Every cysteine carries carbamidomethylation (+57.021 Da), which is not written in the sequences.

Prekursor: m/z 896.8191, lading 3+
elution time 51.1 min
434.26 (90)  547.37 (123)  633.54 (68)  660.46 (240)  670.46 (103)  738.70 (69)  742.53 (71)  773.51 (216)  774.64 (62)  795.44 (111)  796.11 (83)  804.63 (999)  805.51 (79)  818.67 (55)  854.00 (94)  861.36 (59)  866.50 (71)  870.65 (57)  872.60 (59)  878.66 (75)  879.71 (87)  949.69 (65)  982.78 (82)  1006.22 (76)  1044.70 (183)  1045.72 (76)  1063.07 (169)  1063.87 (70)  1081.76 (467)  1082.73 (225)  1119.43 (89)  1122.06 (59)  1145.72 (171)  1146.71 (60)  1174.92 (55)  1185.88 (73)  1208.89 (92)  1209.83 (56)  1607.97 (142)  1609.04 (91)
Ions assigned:
y15++ 804.63
b10 1081.76
y6 660.46
b10 13C 1082.73
y7 773.51
y10 1044.70
y11 1145.72
b20-H2O++ or b20-NH3++ 1063.07
y15 1607.97
y5 547.37
y15-H2O++ 795.44
y16++ 854.00
y15 13C 1609.04
y4 434.26
b21-H2O++ 1119.43
y19++ or b9 982.78
b19-H2O++ 1006.22
y10 13C 1045.72
b8-NH3 878.66
b22++ 1185.88
b18-H2O++ 949.69
y7 13C 774.64
y11 13C 1146.71
y8 872.60
Rank 1: LLLKQEGISVPDSYTGDVILLDGSR
Reliability: high
Modifications: none
Formula: C119H198N30O40
Monoisotopic mass: 2687.4382 Da
Intensity explained: 78%
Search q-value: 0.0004

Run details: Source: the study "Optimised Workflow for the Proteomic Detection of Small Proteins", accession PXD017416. The sample material stems from Bacillus subtilis subsp. subtilis str. 168. The proteins were cleaved with trypsin. MS/MS fragmentation: CID. Low-resolution MS/MS; allow 0.5 m/z on fragment masses.